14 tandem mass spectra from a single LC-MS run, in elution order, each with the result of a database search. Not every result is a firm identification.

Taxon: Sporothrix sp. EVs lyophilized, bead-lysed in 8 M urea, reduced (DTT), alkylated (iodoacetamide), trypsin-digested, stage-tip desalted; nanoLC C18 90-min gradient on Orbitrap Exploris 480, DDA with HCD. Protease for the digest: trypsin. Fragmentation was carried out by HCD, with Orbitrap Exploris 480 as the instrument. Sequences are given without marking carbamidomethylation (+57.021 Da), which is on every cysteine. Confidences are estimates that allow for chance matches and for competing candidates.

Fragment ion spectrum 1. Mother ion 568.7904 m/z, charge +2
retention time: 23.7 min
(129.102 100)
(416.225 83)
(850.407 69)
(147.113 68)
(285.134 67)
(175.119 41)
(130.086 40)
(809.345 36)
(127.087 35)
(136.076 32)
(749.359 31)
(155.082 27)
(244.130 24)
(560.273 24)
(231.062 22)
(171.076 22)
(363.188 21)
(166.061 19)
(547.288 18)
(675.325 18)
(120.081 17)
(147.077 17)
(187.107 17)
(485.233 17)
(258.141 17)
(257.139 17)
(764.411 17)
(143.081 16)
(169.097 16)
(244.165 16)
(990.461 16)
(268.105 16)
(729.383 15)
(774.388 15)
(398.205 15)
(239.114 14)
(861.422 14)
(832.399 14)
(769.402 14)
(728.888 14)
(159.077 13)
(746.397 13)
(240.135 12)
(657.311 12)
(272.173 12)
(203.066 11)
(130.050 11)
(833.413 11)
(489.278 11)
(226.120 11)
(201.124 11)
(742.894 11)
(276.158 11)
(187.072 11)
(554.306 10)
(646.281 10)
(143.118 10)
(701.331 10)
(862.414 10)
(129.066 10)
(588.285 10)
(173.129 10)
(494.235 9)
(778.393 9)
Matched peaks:
147.113  y1+ +K
276.158  y2+ +E
363.188  y3+ +S
588.285  b4+
675.325  b5+ +S
774.388  b6+ +V
861.422  b7+ +S
990.461  b8+ +E
129.102  y1-H2O+
130.086  y1-NH3+
258.141  y2-H2O+
657.311  b5-H2O+
746.397  a6+
560.273  precursor-NH3++
136.076  imm. Y
Best match: [Carbamyl]-RQPYSVSEK
Confidence in the match: 50%

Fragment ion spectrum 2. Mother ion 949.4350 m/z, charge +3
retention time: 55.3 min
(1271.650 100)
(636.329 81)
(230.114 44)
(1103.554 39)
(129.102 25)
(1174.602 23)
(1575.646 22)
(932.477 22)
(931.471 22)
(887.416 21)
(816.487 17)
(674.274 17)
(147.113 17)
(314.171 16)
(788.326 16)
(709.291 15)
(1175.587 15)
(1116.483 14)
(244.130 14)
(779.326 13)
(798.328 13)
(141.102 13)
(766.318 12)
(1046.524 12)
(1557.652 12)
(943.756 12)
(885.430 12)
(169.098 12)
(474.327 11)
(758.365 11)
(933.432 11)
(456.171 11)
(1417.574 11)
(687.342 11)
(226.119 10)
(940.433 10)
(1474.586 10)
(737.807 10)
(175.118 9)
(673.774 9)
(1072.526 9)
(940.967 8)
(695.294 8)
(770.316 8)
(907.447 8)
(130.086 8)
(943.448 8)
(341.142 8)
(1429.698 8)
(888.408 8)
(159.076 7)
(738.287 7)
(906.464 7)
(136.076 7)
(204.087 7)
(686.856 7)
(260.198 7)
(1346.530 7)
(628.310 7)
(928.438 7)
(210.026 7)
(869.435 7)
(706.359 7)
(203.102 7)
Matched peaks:
147.113  y1+ +K
260.198  y2+ +L
474.327  y4+ +LT
816.487  y8+
1346.530  b14+
673.774  b14++
1417.574  b15+ +A
709.291  b15++
129.102  y1-H2O+
130.086  y1-NH3+
674.274  b14++ M+1
Best match: KAEDEAEGGADDSAAAAPAGEDGGLDLTLK via the M+2 peak
Confidence in the match: 60%

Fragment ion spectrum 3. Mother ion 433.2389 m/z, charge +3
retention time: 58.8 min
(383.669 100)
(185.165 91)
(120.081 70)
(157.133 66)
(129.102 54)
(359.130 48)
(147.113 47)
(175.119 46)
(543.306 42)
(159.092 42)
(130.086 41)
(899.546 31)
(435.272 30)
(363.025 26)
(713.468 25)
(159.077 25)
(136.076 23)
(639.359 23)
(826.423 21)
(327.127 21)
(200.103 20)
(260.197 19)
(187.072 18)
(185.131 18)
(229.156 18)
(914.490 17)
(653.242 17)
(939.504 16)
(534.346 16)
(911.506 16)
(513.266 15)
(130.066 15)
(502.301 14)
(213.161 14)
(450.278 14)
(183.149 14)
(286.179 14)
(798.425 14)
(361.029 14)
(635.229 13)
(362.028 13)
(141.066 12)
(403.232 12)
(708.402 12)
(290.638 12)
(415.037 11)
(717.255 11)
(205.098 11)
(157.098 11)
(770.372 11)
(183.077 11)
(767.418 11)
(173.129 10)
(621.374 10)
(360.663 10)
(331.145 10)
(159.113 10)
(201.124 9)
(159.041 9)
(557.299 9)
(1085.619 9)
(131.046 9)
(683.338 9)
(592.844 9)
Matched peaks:
175.119  y1+ +R
403.232  y3+ +LD
502.301  y4+ +V
639.359  y5+ +H
767.418  y6+ +Q
914.490  y7+ +F
557.299  y9++ +AQ
185.131  b2+ +AL
513.266  y8-NH3++
157.133  a2+
120.081  imm. F
Best match: ALAQFQHVLDR
Confidence in the match: 95%
Cleavages seen: 7 of 10 | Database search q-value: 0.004 | Cleavage: one end was not made by the enzyme | Residues whose order the peaks leave open: A1-L2, A3-Q4, L9-D10

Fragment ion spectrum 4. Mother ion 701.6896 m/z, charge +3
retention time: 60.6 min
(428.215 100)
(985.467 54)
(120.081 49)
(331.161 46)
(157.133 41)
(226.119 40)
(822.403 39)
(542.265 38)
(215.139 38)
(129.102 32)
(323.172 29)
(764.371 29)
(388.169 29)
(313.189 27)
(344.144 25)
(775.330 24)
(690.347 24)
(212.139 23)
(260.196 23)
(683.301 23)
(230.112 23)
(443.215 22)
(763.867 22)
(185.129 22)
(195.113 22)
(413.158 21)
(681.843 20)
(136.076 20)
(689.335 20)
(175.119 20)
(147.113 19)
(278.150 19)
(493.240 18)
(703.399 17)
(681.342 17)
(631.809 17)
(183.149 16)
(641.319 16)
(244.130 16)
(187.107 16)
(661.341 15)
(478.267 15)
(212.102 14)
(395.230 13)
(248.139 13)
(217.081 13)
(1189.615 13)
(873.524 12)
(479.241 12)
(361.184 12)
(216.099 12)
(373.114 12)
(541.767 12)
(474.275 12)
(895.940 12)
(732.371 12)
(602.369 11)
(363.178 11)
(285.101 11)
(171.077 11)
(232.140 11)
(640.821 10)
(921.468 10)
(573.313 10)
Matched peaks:
175.119  y1+ +R
232.140  y2+ +G
361.184  y3+ +E
474.275  y4+ +I
602.369  y5+ +K
873.524  y8+ +SAI
1189.615  y11+ +SND
822.403  y15++
895.940  y16++ +F
185.129  b2+ +AI
313.189  b3+ +Q
157.133  a2+
120.081  imm. F
Best match: AIQFPNQN[Deamidated]SNDSAIKIEGR
Confidence in the match: 40%
Competing matches: AIQFPN[Deamidated]QNSNDSAIKIEGR - 40%; AIQFPNQ[Deamidated]NSNDSAIKIEGR - 10%
Positional isomers that this scan does not fully resolve.

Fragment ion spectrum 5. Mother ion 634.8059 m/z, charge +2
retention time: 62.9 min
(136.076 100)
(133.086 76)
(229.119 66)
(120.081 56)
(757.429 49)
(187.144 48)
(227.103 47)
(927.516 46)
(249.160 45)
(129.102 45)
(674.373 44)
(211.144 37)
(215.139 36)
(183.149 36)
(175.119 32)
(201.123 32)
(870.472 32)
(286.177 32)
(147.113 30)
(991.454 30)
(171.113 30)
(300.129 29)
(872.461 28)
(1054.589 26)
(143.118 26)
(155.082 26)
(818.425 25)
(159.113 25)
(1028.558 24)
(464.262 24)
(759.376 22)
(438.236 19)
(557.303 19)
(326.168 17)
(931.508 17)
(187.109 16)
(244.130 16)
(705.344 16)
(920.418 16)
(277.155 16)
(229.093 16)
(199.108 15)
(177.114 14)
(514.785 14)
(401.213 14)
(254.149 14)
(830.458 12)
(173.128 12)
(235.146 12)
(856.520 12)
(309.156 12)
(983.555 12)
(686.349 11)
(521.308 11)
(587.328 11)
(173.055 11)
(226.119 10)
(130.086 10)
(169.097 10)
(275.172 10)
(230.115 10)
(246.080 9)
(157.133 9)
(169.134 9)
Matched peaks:
147.113  y1+ +K
275.172  y3+ +GA
438.236  y4+ +Y
920.418  y8+
991.454  y9+ +A
277.155  b2+ +IY
129.102  y1-H2O+
130.086  y1-NH3+
201.123  y2-NH3+
249.160  a2+
120.081  imm. F
136.076  imm. Y
Best match: IYAGFYDYGAK via the M+1 peak
Confidence in the match: 80%

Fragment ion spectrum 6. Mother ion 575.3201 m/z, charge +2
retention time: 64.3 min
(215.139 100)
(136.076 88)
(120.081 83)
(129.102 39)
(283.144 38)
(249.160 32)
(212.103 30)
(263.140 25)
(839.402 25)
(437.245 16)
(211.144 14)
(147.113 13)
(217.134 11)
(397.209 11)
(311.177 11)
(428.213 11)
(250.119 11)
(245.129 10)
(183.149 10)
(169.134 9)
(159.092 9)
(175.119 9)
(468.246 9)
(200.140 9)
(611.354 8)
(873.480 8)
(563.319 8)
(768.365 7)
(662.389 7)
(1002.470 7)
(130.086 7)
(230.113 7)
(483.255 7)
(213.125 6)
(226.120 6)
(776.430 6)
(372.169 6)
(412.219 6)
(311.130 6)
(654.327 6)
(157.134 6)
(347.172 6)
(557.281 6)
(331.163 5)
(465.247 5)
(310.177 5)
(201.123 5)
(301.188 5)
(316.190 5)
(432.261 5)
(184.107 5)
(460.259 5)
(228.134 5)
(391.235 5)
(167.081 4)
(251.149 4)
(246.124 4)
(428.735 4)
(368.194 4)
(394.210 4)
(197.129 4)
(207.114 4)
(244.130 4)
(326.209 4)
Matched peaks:
263.140  y2+ +PF
391.235  y3+ +K
563.319  y5+ +TA
662.389  y6+ +V
776.430  y7+ +N
873.480  y8+ +P
437.245  y8++
245.129  y2-H2O+
428.735  y8-NH3++
249.160  a2+
301.188  int. TAK
412.219  int. PNVT
483.255  int. PNVTA
611.354  int. PNVTAK
120.081  imm. F
136.076  imm. Y
Best match: YIPNVTAKPF
Confidence in the match: 90%
Cleavages seen: 6 of 9 | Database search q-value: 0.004 | Cleavage: one end was not made by the enzyme | Residues whose order the peaks leave open: Y1-I2, T6-A7, P9-F10

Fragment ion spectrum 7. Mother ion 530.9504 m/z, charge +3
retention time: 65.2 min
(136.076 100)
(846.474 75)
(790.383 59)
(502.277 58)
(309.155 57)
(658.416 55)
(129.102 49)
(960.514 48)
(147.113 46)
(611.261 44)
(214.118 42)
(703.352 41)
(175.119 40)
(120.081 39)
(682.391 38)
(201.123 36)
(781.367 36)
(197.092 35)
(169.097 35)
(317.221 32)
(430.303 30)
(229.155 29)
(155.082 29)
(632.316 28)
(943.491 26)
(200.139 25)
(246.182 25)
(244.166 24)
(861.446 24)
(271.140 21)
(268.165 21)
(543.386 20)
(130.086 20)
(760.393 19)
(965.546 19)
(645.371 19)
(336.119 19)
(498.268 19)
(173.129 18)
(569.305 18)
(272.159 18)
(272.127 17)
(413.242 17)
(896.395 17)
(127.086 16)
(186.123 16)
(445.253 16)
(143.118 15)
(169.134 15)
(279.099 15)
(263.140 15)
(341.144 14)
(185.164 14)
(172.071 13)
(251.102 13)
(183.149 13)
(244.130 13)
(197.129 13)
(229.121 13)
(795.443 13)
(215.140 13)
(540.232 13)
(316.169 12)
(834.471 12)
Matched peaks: nothing assigned
Best match: no peptide assigned

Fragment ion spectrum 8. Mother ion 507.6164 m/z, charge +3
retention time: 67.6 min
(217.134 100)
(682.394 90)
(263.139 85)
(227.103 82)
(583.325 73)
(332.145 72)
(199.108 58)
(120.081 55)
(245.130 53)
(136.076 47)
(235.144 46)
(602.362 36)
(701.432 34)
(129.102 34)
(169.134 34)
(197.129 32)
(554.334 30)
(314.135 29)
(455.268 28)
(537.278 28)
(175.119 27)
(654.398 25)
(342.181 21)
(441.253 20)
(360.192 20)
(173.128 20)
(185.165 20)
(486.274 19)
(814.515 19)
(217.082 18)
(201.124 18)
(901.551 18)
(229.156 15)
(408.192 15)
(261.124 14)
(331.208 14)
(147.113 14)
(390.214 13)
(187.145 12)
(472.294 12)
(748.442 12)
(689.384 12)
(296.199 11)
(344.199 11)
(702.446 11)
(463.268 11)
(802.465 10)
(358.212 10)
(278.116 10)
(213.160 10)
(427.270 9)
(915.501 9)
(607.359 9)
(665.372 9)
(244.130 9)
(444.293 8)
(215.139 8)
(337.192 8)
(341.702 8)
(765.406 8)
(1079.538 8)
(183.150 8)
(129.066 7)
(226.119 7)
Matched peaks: nothing assigned
Best match: no peptide assigned

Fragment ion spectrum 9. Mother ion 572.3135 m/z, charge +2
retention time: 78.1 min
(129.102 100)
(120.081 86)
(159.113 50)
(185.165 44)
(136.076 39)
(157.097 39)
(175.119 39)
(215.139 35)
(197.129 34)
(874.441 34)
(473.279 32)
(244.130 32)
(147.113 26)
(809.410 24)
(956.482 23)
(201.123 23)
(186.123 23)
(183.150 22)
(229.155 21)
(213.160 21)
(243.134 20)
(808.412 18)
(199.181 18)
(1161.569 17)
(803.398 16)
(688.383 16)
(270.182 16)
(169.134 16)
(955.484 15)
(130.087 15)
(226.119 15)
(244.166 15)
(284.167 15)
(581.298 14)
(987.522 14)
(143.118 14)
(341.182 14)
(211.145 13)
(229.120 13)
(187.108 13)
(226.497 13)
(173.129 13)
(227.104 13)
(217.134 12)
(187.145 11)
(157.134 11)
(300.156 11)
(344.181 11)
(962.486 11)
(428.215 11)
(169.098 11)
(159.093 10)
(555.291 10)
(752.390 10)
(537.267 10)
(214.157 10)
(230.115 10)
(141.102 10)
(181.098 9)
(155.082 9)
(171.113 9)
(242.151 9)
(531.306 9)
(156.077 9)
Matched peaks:
147.113  y1+ +K
284.167  y2+ +H
688.383  y5+ +IQY
803.398  y6+ +D
874.441  y7+ +A
987.522  y8+ +L
157.097  b1+ +[Carbamyl]-I
270.182  b2+ +L
130.087  y1-NH3+
129.102  a1+
300.156  int. LAD
428.215  int. ADIQ
136.076  imm. Y
Best match: [Carbamyl]-ILADIQYHK
Confidence in the match: 85%
Cleavages seen: 6 of 8 | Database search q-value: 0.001 | Residues whose order the peaks leave open: I5-Y7

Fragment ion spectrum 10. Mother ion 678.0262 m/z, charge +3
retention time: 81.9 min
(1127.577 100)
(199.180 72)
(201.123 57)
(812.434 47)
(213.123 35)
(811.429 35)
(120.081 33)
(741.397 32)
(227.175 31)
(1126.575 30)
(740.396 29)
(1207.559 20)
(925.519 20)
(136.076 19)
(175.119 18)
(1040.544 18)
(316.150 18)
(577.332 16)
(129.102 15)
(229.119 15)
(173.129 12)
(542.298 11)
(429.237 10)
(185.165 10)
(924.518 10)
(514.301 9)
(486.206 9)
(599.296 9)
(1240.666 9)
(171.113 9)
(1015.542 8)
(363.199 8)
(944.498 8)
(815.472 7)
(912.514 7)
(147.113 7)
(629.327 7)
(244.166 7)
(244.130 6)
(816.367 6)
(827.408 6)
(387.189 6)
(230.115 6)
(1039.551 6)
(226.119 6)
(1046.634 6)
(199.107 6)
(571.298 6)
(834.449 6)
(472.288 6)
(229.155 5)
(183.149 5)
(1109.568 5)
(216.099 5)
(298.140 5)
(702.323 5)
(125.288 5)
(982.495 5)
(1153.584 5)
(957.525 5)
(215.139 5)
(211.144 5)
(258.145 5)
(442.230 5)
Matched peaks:
175.119  y1+ +R
514.301  y4+ +PLE
957.525  y8+
542.298  b5+
185.165  a2+
120.081  imm. F
Best match: LVPTMFANEASDKLPLER via the M+1 peak
Confidence in the match: 45%

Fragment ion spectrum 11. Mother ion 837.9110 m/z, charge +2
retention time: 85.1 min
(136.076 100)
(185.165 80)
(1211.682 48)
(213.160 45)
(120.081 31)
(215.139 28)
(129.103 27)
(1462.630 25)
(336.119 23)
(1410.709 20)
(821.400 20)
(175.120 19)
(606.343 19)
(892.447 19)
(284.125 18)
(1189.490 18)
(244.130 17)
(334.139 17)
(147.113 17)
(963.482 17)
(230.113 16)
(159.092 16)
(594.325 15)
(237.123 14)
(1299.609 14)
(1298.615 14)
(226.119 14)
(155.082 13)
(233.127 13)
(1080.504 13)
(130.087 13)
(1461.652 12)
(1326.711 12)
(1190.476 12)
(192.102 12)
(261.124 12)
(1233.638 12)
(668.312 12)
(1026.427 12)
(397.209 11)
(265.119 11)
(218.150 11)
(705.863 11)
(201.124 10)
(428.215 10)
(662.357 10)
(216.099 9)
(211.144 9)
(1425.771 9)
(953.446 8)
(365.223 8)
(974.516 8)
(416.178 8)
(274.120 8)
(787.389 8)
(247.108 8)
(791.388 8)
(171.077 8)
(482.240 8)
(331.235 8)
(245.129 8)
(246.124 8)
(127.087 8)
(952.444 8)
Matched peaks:
147.113  y1+ +K
218.150  y2+ +A
331.235  y3+ +I
662.357  y6+ +MAE
892.447  y8+ +TE
963.482  y9+ +A
482.240  y9++
1461.652  y13+
213.160  b2+ +LV
129.103  y1-H2O+
130.087  y1-NH3+
201.124  y2-NH3+
185.165  a2+
336.119  int. YGD
136.076  imm. Y
Best match: LVYGDYATEMAEIAK via the M+1 peak
Confidence in the match: 99%
Cleavages seen: 7 of 14 | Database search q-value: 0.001 | Residues whose order the peaks leave open: L1-V2, Y3-Y6, T8-E9, M10-E12

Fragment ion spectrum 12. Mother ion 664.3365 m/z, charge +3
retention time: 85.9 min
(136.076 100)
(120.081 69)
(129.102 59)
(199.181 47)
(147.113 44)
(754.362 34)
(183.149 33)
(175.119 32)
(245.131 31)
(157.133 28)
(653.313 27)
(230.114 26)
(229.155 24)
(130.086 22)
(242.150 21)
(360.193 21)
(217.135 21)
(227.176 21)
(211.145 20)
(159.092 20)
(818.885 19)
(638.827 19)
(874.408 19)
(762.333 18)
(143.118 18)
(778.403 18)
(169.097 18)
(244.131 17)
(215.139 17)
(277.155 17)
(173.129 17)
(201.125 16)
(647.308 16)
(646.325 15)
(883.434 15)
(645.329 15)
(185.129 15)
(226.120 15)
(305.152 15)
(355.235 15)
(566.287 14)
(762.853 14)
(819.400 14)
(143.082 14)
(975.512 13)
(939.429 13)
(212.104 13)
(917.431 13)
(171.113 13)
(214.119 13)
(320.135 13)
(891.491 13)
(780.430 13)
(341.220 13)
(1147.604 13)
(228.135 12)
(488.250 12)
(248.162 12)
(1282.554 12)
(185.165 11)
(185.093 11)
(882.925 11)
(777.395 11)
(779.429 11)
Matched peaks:
147.113  y1+ +K
248.162  y2+ +T
566.287  y6+
653.313  y7+ +S
754.362  y8+ +T
917.431  y9+ +Y
1282.554  y12+ +E[Cation:Na]DV
762.333  y15++ +AGI
818.885  y16++ +L
882.925  y17++ +Q
227.176  b2+ +LL
355.235  b3+ +Q
975.512  b9+
129.102  y1-H2O+
130.086  y1-NH3+
159.092  y3-H2O++
874.408  y17-NH3++
199.181  a2+
242.150  int. LAG
136.076  imm. Y
883.434  y17++ M+1
Best match: LLQLAGIEDVYTSSSGSTK, carrying a sodium ion in place of a proton (+21.982 Da) at an undetermined site
Confidence in the match: 90%

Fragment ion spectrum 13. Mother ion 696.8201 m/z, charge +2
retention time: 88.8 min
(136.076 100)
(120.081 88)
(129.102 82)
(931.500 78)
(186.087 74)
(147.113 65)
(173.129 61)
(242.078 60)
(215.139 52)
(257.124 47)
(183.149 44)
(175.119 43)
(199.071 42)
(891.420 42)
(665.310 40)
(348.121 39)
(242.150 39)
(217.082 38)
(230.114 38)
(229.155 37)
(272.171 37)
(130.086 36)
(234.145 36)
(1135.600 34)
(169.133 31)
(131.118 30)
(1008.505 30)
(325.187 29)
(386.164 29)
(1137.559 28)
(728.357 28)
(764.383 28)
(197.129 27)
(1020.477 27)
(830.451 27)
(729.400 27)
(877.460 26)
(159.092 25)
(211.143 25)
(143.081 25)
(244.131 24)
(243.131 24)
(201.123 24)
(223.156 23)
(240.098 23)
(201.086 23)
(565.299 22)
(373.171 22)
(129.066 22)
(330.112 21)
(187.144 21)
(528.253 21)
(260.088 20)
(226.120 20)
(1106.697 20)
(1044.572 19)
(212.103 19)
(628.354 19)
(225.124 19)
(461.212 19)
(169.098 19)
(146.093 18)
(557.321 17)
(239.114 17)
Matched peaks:
147.113  y1+ +K
234.145  y2+ +S
565.299  y5+ +SML
728.357  y6+ +Y
891.420  y7+ +Y
1020.477  y8+ +E
260.088  b2+ +[Carbamyl]-SE
373.171  b3+ +L
129.102  y1-H2O+
130.086  y1-NH3+
242.078  b2-H2O+
136.076  imm. Y
Best match: [Carbamyl]-SELEYYSMLSK
Confidence in the match: 85%
Cleavages seen: 7 of 10 | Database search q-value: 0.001 | Residues whose order the peaks leave open: S1-E2, S7-L9

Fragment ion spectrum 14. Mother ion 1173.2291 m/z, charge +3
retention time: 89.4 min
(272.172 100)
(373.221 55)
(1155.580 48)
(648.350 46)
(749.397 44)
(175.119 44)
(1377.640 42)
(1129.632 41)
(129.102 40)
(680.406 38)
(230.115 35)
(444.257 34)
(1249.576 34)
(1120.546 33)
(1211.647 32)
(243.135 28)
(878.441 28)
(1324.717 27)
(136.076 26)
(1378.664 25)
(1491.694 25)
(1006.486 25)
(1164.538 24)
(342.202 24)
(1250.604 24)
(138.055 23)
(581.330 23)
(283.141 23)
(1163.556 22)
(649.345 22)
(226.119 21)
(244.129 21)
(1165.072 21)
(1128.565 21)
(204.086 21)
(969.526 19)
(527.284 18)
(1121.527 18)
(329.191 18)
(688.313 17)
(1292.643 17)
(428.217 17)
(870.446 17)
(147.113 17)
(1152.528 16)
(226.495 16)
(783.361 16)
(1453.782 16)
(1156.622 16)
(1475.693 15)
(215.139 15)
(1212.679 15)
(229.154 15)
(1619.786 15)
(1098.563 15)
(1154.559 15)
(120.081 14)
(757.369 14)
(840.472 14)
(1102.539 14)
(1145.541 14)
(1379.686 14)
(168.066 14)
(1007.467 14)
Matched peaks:
175.119  y1+ +R
272.172  y2+ +P
373.221  y3+ +T
444.257  y4+ +A
648.350  y6+ +GF
749.397  y7+ +T
878.441  y8+ +E
1006.486  y9+ +Q
1120.546  y10+ +N
1249.576  y11+ +E
1377.640  y12+ +Q
1491.694  y13+ +N
243.135  b2+ +LE
342.202  b3+ +V
840.472  b7+
969.526  b8+ +E
1098.563  b9+ +E
1211.647  b10+ +L
1324.717  b11+ +I
1453.782  b12+ +E
1102.539  y10-H2O+
215.139  a2+
120.081  imm. F
Best match: LEVLKEQEELIEDEAEQNQENQETGFATPR via the M+1 peak
Confidence in the match: 98%
Cleavages seen: 20 of 29 | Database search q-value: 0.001 | Residues whose order the peaks leave open: L1-E2, L4-Q7, D13-Q17, G25-F26